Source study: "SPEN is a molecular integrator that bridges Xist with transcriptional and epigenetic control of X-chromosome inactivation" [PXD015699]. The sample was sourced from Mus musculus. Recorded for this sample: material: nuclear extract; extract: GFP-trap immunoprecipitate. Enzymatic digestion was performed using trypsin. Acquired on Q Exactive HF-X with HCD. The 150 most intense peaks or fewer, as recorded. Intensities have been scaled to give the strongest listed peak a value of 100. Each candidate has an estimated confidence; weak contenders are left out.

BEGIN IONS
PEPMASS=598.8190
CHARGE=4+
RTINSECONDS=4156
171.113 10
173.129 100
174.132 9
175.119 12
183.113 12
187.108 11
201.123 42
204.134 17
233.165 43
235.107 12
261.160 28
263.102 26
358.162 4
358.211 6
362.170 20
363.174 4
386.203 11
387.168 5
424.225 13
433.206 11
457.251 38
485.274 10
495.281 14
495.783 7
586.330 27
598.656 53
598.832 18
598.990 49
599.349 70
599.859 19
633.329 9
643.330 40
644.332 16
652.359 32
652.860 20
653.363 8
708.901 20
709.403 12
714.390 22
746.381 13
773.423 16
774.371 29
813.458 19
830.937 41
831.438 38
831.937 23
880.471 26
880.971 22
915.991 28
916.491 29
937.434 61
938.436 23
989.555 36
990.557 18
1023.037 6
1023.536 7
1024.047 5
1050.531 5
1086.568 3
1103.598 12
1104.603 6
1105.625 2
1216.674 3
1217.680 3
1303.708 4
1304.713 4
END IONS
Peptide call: TVFDVAVDELSLNPGKQRFEK
Confidence: confident
Modifications: none; Elemental formula: C107H170N28O34; Theoretical neutral mass: 2391.2434 Da; Share of listed intensity explained: 53%; Bonds covered: 11 of 20; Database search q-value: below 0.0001; Observed mass: 2391.247 Da; Order taken from the database: T1-V2, D4-V5, P14-K21
Fragment matches: 171.113 int VA, 173.129 a2, 174.132 a2 isotope, 183.113 b2-H2O, 201.123 b2, 235.107 int FD-CO, 263.102 int FD, 358.162 int DEL, 362.170 int VFD, 363.174 int VFD isotope, 433.206 int FDVA, 495.281 y8^2+, 495.783 y8^2+ isotope, 633.329 b6, 652.359 y11^2+, 652.860 y11^2+ isotope, 653.363 y11^2+ 2nd isotope, 708.901 y12^2+, 709.403 y12^2+ isotope, 714.390 b7-H2O, 773.423 y13^2+, 830.937 y14^2+, 831.438 y14^2+ isotope, 831.937 y14^2+ 2nd isotope, 880.471 y15^2+, 880.971 y15^2+ isotope, 915.991 y16^2+, 916.491 y16^2+ isotope, 989.555 y8, 990.557 y8 isotope, 1023.037 y18^2+, 1023.536 y18^2+ isotope, 1086.568 y9-NH3, 1103.598 y9, 1104.603 y9 isotope, 1216.674 y10, 1217.680 y10 isotope, 1303.708 y11, 1304.713 y11 isotope